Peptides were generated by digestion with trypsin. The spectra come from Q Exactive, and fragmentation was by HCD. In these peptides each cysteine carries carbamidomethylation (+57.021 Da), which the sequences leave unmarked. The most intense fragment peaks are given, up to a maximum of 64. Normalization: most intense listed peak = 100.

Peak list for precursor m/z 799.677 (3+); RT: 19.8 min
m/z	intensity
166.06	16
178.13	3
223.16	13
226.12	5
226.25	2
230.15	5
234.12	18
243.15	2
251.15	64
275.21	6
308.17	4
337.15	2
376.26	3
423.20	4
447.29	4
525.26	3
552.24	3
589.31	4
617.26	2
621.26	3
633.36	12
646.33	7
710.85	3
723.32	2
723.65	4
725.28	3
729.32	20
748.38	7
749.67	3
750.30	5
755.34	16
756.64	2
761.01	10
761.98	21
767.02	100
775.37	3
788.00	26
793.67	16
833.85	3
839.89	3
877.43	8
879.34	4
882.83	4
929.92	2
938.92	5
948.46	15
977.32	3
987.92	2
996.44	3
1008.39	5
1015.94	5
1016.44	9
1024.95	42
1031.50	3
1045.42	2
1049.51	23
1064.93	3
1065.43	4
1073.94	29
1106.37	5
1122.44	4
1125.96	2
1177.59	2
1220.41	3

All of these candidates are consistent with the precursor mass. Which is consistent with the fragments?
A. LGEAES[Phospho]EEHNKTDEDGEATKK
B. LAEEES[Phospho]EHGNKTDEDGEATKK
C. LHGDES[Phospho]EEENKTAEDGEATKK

Final answer: C, LHGDES[Phospho]EEENKTAEDGEATKK. Totals of matched b and y ions: 8 for A, 8 for B and 27 for C.

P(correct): 99%
Labelled peaks: 223.16 -> a2, 230.15 -> KT internal, 243.15 -> NK internal, 251.15 -> b2, 275.21 -> y2, 308.17 -> b3, 376.26 -> y3, 423.20 -> b4, 447.29 -> y4, 525.26 -> y10²⁺, 552.24 -> b5, 589.31 -> y11²⁺, 621.26 -> b6-H3PO4, 633.36 -> y6, 646.33 -> y12²⁺, 710.85 -> y13²⁺, 725.28 -> b12²⁺, 748.38 -> y7, 750.30 -> b7-H3PO4, 761.98 -> y20³⁺, 767.02 -> precursor-H3PO4³⁺, 775.37 -> y14²⁺, 793.67 -> precursor-H2O³⁺, 833.85 -> b15-H3PO4²⁺, 839.89 -> y15²⁺, 877.43 -> y8, 879.34 -> b8-H3PO4, 882.83 -> b15²⁺, 938.92 -> y17-H3PO4²⁺, 948.46 -> y9, 977.32 -> b8, 987.92 -> y17²⁺, 996.44 -> y18-H3PO4²⁺, 1008.39 -> b9-H3PO4, 1024.95 -> y19-H3PO4²⁺, 1031.50 -> y10-H2O, 1045.42 -> y18²⁺, 1049.51 -> y10, 1064.93 -> y19-H2O²⁺, 1065.43 -> y19-NH3²⁺, 1073.94 -> y19²⁺, 1106.37 -> b9, 1122.44 -> b10-H3PO4, 1125.96 -> b20²⁺, 1220.41 -> b10